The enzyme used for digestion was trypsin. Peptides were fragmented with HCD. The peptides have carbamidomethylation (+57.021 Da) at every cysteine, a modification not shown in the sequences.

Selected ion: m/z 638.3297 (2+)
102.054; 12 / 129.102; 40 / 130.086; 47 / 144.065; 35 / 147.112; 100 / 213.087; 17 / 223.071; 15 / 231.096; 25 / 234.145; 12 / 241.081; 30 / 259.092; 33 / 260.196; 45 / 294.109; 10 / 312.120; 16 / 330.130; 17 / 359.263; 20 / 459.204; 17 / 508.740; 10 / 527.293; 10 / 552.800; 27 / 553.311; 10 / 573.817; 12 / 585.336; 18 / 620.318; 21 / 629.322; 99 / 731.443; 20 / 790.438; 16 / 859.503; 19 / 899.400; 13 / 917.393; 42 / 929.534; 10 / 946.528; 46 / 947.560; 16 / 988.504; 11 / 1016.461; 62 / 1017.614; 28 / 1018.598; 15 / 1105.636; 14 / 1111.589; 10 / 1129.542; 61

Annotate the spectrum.
102.05 [imm. E] | 129.10 [y(1)-H2O] | 130.09 [y(1)-NH3] | 144.07 [a(1)] | 147.11 [y(1)] | 231.10 [a(2)] | 241.08 [b(2)-H2O] | 259.09 [b(2)] | 260.20 [y(2)] | 312.12 [b(3)-H2O] | 330.13 [b(3)] | 359.26 [y(3)] | 459.20 [b(8)++] | 508.74 [b(9)++] | 552.80 [y(10)++] | 629.32 [p-H2O++] | 731.44 [y(6)] | 859.50 [y(7)] | 899.40 [b(8)-H2O] | 917.39 [b(8)] | 946.53 [y(8)] | 1016.46 [b(9)] | 1129.54 [b(10)]

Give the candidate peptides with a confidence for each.
[+42.0106]-ESASQTRDVLK (0.99)

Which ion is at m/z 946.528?
The signal at m/z 946.528 is annotated y(8): the last 8 residues (SQTRDVLK), charge 1+.

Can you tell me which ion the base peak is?
m/z 147.112 is labelled y(1), which refers to the last residue (K), charge 1+.

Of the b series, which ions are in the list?
b2, b3, b8, b9 and b10.